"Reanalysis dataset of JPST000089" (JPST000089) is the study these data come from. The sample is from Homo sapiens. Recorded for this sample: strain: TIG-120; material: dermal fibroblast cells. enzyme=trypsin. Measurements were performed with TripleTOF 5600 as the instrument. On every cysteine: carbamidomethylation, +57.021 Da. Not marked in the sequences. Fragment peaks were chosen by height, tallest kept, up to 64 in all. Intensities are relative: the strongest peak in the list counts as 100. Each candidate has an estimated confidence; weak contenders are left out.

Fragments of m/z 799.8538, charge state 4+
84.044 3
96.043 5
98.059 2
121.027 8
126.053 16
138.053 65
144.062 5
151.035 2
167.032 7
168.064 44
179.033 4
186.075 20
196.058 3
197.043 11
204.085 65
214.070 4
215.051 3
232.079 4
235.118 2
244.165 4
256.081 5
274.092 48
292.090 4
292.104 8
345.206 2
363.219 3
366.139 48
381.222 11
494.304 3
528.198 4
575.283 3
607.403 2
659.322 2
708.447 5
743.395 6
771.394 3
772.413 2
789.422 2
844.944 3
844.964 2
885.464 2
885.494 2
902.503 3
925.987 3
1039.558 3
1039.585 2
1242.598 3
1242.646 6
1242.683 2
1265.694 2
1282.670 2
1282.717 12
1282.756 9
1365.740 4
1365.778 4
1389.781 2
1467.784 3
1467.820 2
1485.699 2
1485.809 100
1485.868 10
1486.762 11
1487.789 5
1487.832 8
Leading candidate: AEFN(HexNAc4Hex5NeuAc1)ITLIHPK - very likely, 90%
Modifications: an N-glycan of composition HexNAc4Hex5NeuAc1 on N4; Monoisotopic mass: 3195.3852 Da; Error: +0.3 ppm; Share of listed intensity explained: 73%; Source protein: Aminopeptidase N (ANPEP, P15144); Precursor neutral mass: 3195.386 Da
Fragment annotation: 1485.809 [Y1]; 138.053 [HexNAc fragment]; 204.085 [HexNAc]; 366.139 [HexHexNAc]; 274.092 [NeuAc-H2O]; 168.064 [HexNAc-2H2O]; 186.075 [HexNAc-H2O]; 1282.717 [Y0]; 381.222 [y3]; 292.104 [NeuAc]; 743.395 [Y1++]; 708.447 [y6]; 244.165 [y2]; 528.198 [Hex2HexNAc]; 575.283 [b5]; 84.044 [E-H2O immonium]; 771.394 [b7-H2O]; 1039.558 [b9]; 902.503 [b8]; 494.304 [y4]; 844.944 [Y2++]; 235.118 [internal HP]; 607.403 [y5]; 885.464 [b8-NH3]; 789.422 [b7]